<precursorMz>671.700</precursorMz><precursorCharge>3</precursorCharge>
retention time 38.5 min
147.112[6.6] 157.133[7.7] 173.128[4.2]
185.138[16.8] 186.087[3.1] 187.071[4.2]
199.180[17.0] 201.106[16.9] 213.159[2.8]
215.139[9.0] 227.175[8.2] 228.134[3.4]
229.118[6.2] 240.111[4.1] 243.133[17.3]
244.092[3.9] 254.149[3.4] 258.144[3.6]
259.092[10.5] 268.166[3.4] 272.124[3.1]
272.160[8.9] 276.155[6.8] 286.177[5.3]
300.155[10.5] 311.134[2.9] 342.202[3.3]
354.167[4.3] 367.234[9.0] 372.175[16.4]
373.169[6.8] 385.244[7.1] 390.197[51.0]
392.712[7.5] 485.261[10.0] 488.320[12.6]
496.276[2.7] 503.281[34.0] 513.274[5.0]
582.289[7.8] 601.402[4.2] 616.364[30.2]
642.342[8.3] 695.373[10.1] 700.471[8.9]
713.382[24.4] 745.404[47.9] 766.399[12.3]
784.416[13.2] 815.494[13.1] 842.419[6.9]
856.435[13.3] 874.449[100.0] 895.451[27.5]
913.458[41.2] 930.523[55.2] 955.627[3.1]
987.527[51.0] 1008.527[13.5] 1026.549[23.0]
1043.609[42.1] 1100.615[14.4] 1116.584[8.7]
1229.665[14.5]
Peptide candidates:
#1 IATVEQAAELIEELINEK (probable, 90%)
Mods: none
Formula: C88H149N21O32
Calculated monoisotopic mass: 2012.0678 Da
Bonds covered: 14 of 17
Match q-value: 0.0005
Species: Arabidopsis thaliana
Explained peaks:
y1	147.112
a2	157.133
internal LI-CO	199.180
internal EL-CO	215.139
internal LI	227.175
internal IN	228.134
internal VE	229.118
internal EL	243.133
internal NE	244.092
internal ATV-H2O	254.149
y2-H2O	258.144
internal EE	259.092
b3-H2O	268.166
internal AAE	272.124
internal ATV	272.160
y2	276.155
b3	286.177
internal IEE-H2O	354.167
b4-H2O	367.234
internal IEE	372.175
y3-NH3	373.169
b4	385.244
y3	390.197
y8-H2O 2+	485.261
b5-H2O	496.276
y4	503.281
y5	616.364
b6	642.342
b7-H2O	695.373
b7	713.382
y6	745.404
b8-H2O	766.399
b8	784.416
y7-H2O	856.435
y7	874.449
b9-H2O	895.451
b9	913.458
y8	987.527
b10-H2O	1008.527
b10	1026.549
y9	1100.615
y10	1229.665

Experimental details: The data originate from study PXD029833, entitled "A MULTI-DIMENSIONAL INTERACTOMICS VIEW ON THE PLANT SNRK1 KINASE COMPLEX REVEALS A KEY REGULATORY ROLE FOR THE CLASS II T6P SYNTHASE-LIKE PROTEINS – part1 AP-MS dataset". Sample from Arabidopsis thaliana. enzyme=trypsin.